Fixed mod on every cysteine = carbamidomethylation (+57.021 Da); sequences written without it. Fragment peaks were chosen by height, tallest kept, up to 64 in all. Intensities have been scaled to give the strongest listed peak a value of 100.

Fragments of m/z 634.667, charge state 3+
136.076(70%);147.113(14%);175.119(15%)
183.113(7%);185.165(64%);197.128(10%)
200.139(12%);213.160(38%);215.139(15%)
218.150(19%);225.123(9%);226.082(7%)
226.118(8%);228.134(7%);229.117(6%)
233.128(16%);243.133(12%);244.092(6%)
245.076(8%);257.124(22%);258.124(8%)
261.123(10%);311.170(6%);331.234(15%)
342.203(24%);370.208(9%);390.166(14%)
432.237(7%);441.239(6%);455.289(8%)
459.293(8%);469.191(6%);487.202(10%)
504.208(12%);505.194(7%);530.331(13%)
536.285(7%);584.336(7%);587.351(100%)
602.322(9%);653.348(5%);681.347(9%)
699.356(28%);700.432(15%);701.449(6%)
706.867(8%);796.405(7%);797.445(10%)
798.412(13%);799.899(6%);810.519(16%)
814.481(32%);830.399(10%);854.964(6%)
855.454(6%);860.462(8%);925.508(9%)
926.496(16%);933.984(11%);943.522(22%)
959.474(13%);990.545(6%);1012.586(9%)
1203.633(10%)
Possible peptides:
* LVELEDPYENLGAQLAK: 99%
PTMs: none; Matched intensity: 79%; Source protein: Chaperonin GroEL 1 (groEL1, Q0RRL9); Neutral mass: 1900.979 Da
Fragment annotation: 136.08 = immonium Y; 147.11 = y1+; 185.17 = a2+; 200.14 = y2-H2O+; 213.16 = b2+; 215.14 = internal EL-CO; 218.15 = y2+; 225.12 = internal EL-H2O; 226.08 = internal EN-H2O; 228.13 = internal NL; 229.12 = internal VE; 233.13 = internal PY-CO; 243.13 = internal EL; 244.09 = internal EN; 245.08 = internal ED; 257.12 = internal GAQ; 261.12 = internal PY; 331.23 = y3+; 342.20 = b3+; 370.21 = internal LGAQ; 390.17 = internal PYE; 455.29 = b4+; 459.29 = y4+; 487.20 = internal ELED; 504.21 = internal PYEN; 505.19 = internal EDPY; 530.33 = y5+; 587.35 = y6+; 602.32 = y11++; 681.35 = b6-H2O+; 699.36 = b6+; 700.43 = y7+; 796.41 = b7+; 797.45 = y8-NH3+; 814.48 = y8+; 925.51 = y9-H2O+; 926.50 = y9-NH3+; 943.52 = y9+; 959.47 = b8+; 1203.63 = y11+

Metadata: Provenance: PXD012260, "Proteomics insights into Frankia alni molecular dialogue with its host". The sample was sourced from Frankia alni ACN14a. Conditions of this sample: strain: ACN14a. Enzyme: trypsin. Instrument | Q Exactive.